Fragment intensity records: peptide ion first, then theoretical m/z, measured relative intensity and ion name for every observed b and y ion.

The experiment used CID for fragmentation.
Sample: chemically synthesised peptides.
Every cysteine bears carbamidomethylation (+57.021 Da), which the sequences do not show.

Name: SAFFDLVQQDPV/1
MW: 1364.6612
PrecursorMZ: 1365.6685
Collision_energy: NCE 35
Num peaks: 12
568.240 5 b5
586.283 7 y5
681.324 11 b6
685.352 3 y6
780.393 34 b7
798.436 2 y7
908.451 17 b8
1036.510 27 b9
1060.531 2 y9
1151.537 100 b10
1207.599 4 y10
1248.589 1 b11

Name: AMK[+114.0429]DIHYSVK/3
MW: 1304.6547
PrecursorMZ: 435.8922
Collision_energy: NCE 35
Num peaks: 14
147.113 1 y1
203.085 4 b2
317.171 9 y5^2
333.213 1 y3
373.713 100 y6^2
405.700 3 b6^2
445.223 2 b3
496.277 12 y4
530.748 2 b8^2
552.296 53 y8^2
560.250 27 b4
580.282 3 b9^2
617.816 12 y9^2
633.336 3 y5

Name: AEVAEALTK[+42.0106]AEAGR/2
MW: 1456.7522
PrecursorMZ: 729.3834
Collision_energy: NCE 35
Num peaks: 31
232.140 23 y2
300.155 16 b3
303.178 52 y3
371.193 11 b4
387.709 1 y7^2
432.220 89 y4
478.258 12 b9^2
500.235 16 b5
503.257 100 y5
513.777 6 b10^2
544.291 2 y10^2
571.272 38 b6
578.298 3 b11^2
579.809 9 y11^2
613.817 5 b12^2
629.344 11 y12^2
673.363 65 y6
684.356 47 b7
693.865 31 y13^2
774.410 81 y7
785.404 32 b8
887.495 41 y8
955.509 82 b9
958.532 34 y9
1026.547 73 b10
1087.574 18 y10
1155.589 76 b11
1158.611 20 y11
1226.626 63 b12
1257.680 2 y12
1283.648 16 b13